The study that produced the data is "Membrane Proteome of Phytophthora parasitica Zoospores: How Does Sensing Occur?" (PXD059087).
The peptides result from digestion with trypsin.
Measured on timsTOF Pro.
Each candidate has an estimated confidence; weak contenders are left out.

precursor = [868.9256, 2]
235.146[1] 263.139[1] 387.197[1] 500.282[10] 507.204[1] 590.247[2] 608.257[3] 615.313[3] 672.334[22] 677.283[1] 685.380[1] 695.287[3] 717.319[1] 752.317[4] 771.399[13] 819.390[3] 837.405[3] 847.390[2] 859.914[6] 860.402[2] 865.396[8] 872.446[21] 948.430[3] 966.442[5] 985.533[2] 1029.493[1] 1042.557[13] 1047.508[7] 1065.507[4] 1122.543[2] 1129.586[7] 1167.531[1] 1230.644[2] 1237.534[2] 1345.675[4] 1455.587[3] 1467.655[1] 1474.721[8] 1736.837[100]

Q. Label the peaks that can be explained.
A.
y4: 500.282
y5 +D: 615.313
y6 +G: 672.334
y7 +V: 771.399
y8 +T: 872.446
y9 +L: 985.533
y10 +G: 1042.557
y11 +S: 1129.586
y12 +T: 1230.644
y13 +D: 1345.675
y14 +E: 1474.721
y15 2+ +Y: 819.390
b2 +VY: 263.139
b4 +ED: 507.204
b5 +T: 608.257
b6 +S: 695.287
b7 +G: 752.317
b8 +L: 865.396
b9 +T: 966.442
b10 +V: 1065.507
b11 +G: 1122.543
b5-H2O: 590.247
b6-H2O: 677.283
b8-H2O: 847.390
b9-H2O: 948.430
b10-H2O: 1047.508
a2: 235.146
a8: 837.405
prec-H2O 2+: 859.914
prec-NH3 2+: 860.402
prec: 1736.837

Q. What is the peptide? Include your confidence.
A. VYEDTSGLTVGDPVER
Posterior probability: 0.99

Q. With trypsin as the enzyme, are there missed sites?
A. None.

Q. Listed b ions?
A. b2, b4, b5, b6, b7, b8, b9, b10 and b11.